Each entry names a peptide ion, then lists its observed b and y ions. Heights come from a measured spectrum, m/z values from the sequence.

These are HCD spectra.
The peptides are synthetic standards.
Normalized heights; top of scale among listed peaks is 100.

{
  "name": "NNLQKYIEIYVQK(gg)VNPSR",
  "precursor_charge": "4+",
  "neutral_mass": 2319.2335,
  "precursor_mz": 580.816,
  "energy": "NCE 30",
  "data": [[175.1190,10,"y1"],[180.1055,5,"y3^2"],[229.0931,33,"b2"],[237.1270,1,"y4^2"],[262.1510,6,"y2"],[342.1772,16,"b3"],[359.2037,88,"y3"],[381.2007,3,"b6^2"],[402.2193,1,"y9^3"],[407.7301,10,"y6^2"],[437.7427,2,"b7^2"],[471.7594,29,"y7^2"],[473.2467,100,"y4"],[502.2640,7,"b8^2"],[521.2936,36,"y8^2"],[558.8060,4,"b9^2"],[572.3151,67,"y5"],[598.3307,10,"b5"],[602.8253,52,"y9^2"],[616.6720,2,"b14^3"],[640.3377,3,"b10^2"],[654.6863,13,"b15^3"],[659.3673,33,"y10^2"],[660.3618,13,"y15^3"],[698.0565,14,"y16^3"],[723.8886,16,"y11^2"],[736.0708,3,"y17^3"],[761.3940,35,"b6"],[780.4307,4,"y12^2"],[814.4530,43,"y6"],[861.9623,3,"y13^2"],[874.4781,10,"b7"],[924.5043,2,"b14^2"],[926.0098,7,"y14^2"],[942.5115,41,"y7"],[1003.5208,20,"b8"],[1041.5800,18,"y8"],[1116.6047,6,"b9"],[1204.6433,7,"y9"],[1279.6681,2,"b10"]]
}

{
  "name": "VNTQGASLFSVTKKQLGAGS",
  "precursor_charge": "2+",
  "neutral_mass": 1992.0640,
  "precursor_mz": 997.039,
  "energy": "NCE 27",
  "data": [[214.1186,27,"b2"],[234.1084,3,"y3"],[291.1299,3,"y4"],[315.1663,22,"b3"],[404.2140,25,"y5"],[443.2249,13,"b4"],[500.2463,8,"b5"],[532.2725,15,"y6"],[571.2834,15,"b6"],[658.3155,10,"b7"],[660.3675,32,"y7"],[711.9012,8,"y14^2"],[747.4197,7,"y15^2"],[771.3995,12,"b8"],[775.9305,23,"y16^2"],[788.4625,23,"y8"],[795.4359,40,"b15^2"],[839.9598,25,"y17^2"],[851.9780,68,"b16^2"],[880.4887,18,"b17^2"],[889.5101,58,"y9"],[890.4836,100,"y18^2"],[916.0073,67,"b18^2"],[918.4680,12,"b9"],[944.5180,25,"b19^2"],[947.5051,30,"y19^2"],[1075.6106,57,"y11"],[1104.5684,5,"b11"],[1222.6790,60,"y12"],[1335.7631,25,"y13"],[1422.7952,35,"y14"],[1461.8060,17,"b14"],[1493.8323,8,"y15"],[1550.8536,23,"y16"],[1589.8646,7,"b15"],[1779.9600,5,"y18"]]
}

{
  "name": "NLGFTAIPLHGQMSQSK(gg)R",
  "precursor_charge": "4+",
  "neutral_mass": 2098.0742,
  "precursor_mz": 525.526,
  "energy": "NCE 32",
  "data": [[175.1190,7,"y1"],[228.1343,24,"b2"],[285.1557,7,"b3"],[417.2568,3,"y2"],[429.2192,2,"y10^3"],[461.5701,3,"y11^3"],[504.2889,18,"y3"],[533.2719,6,"b5"],[586.7831,38,"y9^2"],[604.3090,4,"b6"],[632.3475,12,"y4"],[643.3251,7,"y10^2"],[691.8515,100,"y11^2"],[719.3795,13,"y5"],[748.3936,19,"y12^2"],[783.9121,12,"y13^2"],[834.4359,14,"y14^2"],[850.4200,8,"y6"],[978.4785,5,"y7"],[1035.5000,20,"y8"],[1172.5590,6,"y9"],[1382.6958,3,"y11"]]
}

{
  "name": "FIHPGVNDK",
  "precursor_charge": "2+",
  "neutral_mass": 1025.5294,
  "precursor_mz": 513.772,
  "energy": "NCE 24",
  "data": [[147.1128,4,"y1"],[261.1598,8,"b2"],[262.1397,2,"y2"],[315.1663,2,"y6^2"],[376.1827,1,"y3"],[383.6957,100,"y7^2"],[398.2187,61,"b3"],[440.2378,5,"y8^2"],[532.2725,6,"y5"],[629.3253,87,"y6"],[651.3613,1,"b6"],[765.4042,1,"b7"],[766.3842,25,"y7"],[880.4312,4,"b8"]]
}